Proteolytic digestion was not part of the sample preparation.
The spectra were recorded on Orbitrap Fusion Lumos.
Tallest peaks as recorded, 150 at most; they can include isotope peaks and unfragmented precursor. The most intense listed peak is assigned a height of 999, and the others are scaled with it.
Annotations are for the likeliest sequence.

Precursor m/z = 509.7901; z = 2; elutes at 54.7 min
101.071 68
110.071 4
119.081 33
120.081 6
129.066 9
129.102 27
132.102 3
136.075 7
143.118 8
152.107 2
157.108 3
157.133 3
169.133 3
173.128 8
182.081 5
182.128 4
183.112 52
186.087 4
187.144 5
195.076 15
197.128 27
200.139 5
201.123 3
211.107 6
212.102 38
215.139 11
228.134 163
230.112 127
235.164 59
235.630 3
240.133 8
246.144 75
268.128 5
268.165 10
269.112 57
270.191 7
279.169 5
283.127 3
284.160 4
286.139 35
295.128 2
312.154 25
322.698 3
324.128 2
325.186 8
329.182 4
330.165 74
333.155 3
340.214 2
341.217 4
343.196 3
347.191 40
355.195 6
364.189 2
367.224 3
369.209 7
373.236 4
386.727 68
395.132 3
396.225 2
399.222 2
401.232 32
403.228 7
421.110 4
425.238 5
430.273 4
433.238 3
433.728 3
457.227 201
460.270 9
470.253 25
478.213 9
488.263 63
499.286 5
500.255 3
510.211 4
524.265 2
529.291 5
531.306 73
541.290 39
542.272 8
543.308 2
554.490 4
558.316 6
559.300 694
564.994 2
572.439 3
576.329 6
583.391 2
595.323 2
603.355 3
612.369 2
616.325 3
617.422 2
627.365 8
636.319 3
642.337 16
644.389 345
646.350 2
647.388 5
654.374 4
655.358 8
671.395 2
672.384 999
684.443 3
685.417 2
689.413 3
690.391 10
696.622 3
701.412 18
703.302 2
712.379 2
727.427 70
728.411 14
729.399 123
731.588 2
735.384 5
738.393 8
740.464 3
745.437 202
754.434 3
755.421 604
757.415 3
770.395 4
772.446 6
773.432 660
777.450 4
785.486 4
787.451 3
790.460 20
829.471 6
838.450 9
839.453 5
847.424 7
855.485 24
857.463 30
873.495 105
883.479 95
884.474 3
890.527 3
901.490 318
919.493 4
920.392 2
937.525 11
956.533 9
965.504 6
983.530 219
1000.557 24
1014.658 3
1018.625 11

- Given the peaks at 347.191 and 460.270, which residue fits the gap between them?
  gap=113.079; residue=leucine or isoleucine (L/I); residue mass=113.084

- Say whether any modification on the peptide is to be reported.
  No, none.

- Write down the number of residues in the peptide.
  The peptide has 9 residues.

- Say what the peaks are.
  y2 +QV at 246.144, y3 +T at 347.191, y4 +L at 460.270, b2 +RL at 270.191, b3 +M at 401.232, b4 +S at 488.263, b5 +A at 559.300, b6 +L at 672.384, b7 +T at 773.432, b8 +Q at 901.490, y2-18 at 228.134, y3-18 at 329.182, y3-17 at 330.165, b4-18 at 470.253, b4-18^2 at 235.630, b5-18 at 541.290, b5-17 at 542.272, b6-18 at 654.374, b6-17 at 655.358, b7-18 at 755.421, b8-18 at 883.479, a3 at 373.236, a5 at 531.306, a6 at 644.389, a7 at 745.437, a8 at 873.495, int. LT-28 at 187.144, int. LT-18 at 197.128, int. TQ-18 at 212.102, int. LT at 215.139, int. TQ at 230.112, int. LTQ-18 at 325.186, int. LTQ at 343.196, imm. Q at 101.071

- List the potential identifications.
  RLMSALTQV
Match probability: 99%

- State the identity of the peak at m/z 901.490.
  mz=901.490; ion=b8; description=the first 8 residues (RLMSALTQ), charge 1+